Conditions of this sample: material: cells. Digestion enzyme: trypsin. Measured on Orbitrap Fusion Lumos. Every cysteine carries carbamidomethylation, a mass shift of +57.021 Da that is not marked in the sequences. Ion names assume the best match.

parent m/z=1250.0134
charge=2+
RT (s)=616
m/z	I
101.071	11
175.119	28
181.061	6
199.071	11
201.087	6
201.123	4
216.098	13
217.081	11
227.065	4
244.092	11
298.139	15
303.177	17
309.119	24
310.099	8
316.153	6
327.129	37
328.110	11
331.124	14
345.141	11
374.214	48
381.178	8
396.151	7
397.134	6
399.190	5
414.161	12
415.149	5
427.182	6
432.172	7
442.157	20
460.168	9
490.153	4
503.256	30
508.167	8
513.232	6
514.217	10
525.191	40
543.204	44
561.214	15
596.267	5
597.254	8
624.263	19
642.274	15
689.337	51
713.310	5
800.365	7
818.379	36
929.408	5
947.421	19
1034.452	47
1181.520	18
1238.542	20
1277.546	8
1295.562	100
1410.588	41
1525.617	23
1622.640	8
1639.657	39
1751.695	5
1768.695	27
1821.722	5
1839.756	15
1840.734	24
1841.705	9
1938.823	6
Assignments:
175.119  y1 +R
303.177  y2 +Q
374.214  y3 +A
503.256  y4 +E
689.337  y5 +W
818.379  y6 +E
947.421  y7 +E
1034.452  y8 +S
1181.520  y9 +F
1238.542  y10 +G
1295.562  y11 +G
1410.588  y12 +D
1525.617  y13 +D
1639.657  y14 +N
1768.695  y15 +E
1938.823  y17 +VA
217.081  b2 +ES
345.141  b3 +Q
460.168  b4 +D
561.214  b5 +T
800.365  y6-H2O
929.408  y7-H2O
1277.546  y11-H2O
1622.640  y14-NH3
1821.722  y16-H2O
199.071  b2-H2O
327.129  b3-H2O
328.110  b3-NH3
442.157  b4-H2O
543.204  b5-H2O
642.274  b6-H2O
713.310  b7-H2O
432.172  a4
201.087  int(AE)
201.123  int(TV)
216.098  int(SQ)
244.092  int(QD)
331.124  int(SQD)
101.071  Q immonium
Peptide: ESQDTVAENDDGGFSEEWEAQR
Confidence in the match: confident
Modifications: none
Error: +0.7 ppm
Bond coverage: 19 of 21
Neutral mass: 2498.012 Da
Residues whose order the peaks leave open: E1-S2, V6-A7